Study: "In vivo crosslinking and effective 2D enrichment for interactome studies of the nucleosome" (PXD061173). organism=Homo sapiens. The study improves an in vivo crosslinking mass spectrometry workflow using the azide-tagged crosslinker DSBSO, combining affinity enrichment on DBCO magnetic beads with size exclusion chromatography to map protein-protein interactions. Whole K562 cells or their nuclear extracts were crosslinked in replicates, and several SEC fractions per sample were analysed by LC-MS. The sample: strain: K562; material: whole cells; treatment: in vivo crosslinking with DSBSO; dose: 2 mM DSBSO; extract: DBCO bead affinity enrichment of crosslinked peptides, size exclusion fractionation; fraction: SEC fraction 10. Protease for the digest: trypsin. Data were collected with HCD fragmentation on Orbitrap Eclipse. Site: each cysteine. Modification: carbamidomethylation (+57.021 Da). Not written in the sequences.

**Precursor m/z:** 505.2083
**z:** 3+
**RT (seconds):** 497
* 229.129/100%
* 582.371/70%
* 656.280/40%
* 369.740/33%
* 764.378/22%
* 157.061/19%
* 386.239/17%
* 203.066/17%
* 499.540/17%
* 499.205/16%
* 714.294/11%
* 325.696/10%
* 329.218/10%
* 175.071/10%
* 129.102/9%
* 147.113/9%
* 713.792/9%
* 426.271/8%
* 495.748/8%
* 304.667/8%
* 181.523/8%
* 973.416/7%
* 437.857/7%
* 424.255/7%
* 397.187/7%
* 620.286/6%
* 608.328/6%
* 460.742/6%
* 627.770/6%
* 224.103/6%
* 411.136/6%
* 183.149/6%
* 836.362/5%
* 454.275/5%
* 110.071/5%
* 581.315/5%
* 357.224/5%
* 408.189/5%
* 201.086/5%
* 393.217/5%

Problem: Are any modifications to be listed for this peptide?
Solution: No, none to report.

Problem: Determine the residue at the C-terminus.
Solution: K = lysine.

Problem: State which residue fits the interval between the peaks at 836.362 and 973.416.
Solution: Observed difference: 137.054. Matching residue: histidine (H). Residue mass: 137.059.

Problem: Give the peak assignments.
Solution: 656.280 y13^2, 203.066 b2, 499.540 prec-H2O^3 M+1, 499.205 prec-H2O^3, 714.294 y14^2 M+1, 175.071 a2, 129.102 y1-H2O, 147.113 y1, 713.792 y14^2, 973.416 y9, 437.857 y13^3, 620.286 y6, 627.770 y12^2, 836.362 y8, 110.071 imm(H)

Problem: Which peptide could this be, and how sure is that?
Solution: SDGGSHHSEAEGSEK
Certainty: 0.99